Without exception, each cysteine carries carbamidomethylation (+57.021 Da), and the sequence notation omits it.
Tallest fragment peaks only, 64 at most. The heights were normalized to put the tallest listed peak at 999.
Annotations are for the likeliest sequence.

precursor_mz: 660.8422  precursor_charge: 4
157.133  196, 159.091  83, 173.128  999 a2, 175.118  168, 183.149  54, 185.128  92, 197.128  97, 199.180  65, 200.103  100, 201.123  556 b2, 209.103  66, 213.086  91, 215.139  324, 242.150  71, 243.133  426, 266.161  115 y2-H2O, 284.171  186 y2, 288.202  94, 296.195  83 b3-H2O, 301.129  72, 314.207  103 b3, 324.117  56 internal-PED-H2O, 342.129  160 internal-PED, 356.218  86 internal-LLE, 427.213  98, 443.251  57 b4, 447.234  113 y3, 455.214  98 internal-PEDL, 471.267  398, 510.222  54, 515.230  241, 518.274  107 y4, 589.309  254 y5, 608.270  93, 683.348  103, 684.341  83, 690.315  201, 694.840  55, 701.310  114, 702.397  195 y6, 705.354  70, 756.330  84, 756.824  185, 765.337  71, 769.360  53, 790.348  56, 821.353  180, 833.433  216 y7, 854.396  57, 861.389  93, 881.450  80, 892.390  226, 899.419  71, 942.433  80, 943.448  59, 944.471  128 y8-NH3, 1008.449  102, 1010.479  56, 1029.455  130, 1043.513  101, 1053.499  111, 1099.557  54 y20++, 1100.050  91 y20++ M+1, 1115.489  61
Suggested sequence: SLLELAQARPEDLGDAQMLAAYHK
Probability: 0.90
PTMs: none
Error: +0.7 ppm
Backbone bonds with an ion: 9 of 23
Protein: 2-octaprenyl-6-methoxyphenol hydroxylase, putative (SPO1371, Q5LTP2)
Location: 319-342
Protein's organism: Ruegeria pomeroyi
Measured neutral mass: 2639.340 Da
Stretches of unproven order: S1-L2, L5-Q17, H23-K24

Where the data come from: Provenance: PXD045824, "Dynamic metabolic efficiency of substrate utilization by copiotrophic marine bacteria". Species listed for the study: Alteromonas macleodii and Ruegeria pomeroyi DSS-3. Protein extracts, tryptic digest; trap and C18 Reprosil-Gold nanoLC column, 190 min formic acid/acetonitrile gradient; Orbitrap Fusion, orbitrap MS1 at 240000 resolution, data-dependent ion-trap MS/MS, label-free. Recorded for this sample: strain: DSS-3; material: cells; medium: acetate. The digest was prepared with trypsin. Mass spectrometer used: Orbitrap Fusion.